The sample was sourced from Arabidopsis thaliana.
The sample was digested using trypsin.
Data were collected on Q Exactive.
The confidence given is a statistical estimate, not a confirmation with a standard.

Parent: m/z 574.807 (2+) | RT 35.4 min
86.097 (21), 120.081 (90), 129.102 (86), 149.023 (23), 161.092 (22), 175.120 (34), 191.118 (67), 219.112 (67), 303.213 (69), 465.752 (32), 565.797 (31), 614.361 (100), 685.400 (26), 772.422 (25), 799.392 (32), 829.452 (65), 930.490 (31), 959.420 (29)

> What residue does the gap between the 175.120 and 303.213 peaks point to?
The difference is 128.093, which corresponds to lysine (K), residue mass 128.095.

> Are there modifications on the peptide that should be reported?
No, none.

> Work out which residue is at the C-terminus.
The residue is arginine (R).

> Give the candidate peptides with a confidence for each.
FATGSAPVDKR (confidence 0.99)

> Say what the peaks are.
y1+ 175.120; y2+ 303.213; y5+ 614.361; y6+ 685.400; y7+ 772.422; y8+ 829.452; y9+ 930.490; y9++ 465.752; b2+ 219.112; a2+ 191.118; precursor-H2O++ 565.797; immonium F 120.081

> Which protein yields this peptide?
Pre-rRNA-processing ESF1-like protein (At3g01160, Q9MAC6), residues 70 to 80 (other genes whose proteins hold it: 4).

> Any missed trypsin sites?
No cut occurred after K10, so the count is 1.

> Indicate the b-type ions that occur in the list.
b2.

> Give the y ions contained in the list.
y1, y2, y5, y6, y7, y8 and y9.